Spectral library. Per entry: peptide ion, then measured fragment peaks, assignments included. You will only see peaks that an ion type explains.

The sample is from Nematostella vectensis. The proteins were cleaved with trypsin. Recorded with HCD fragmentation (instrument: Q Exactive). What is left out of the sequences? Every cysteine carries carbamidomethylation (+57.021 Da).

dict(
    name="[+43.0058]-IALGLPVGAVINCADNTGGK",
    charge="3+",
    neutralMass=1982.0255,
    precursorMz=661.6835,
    data=[(1472.71,10.3,"y15"),(1276.60,22.9,"y13"),(1148.54,14.0,"y11"),(1049.47,33.9,"y10"),(936.37,39.9,"y9"),(822.34,18.7,"y8"),(736.86,34.0,"y15 2+"),(591.27,13.8,"y6"),(537.34,12.6,"PVGAVI internal"),(476.25,16.3,"y5"),(424.26,25.4,"PVGAV internal"),(398.24,58.3,"b4"),(362.20,12.5,"y4"),(341.22,36.7,"b3"),(325.19,32.7,"PVGA internal"),(313.22,9.9,"a3"),(261.16,5.8,"y3"),(254.15,13.9,"PVG internal"),(242.15,20.8,"ALG internal"),(228.13,100.0,"b2"),(197.13,17.6,"PV internal"),(185.13,15.8,"AL internal"),(169.13,25.9,"PV-CO internal"),(157.10,64.2,"b1"),(147.11,15.5,"y1")]
)
Chance of being right: 90%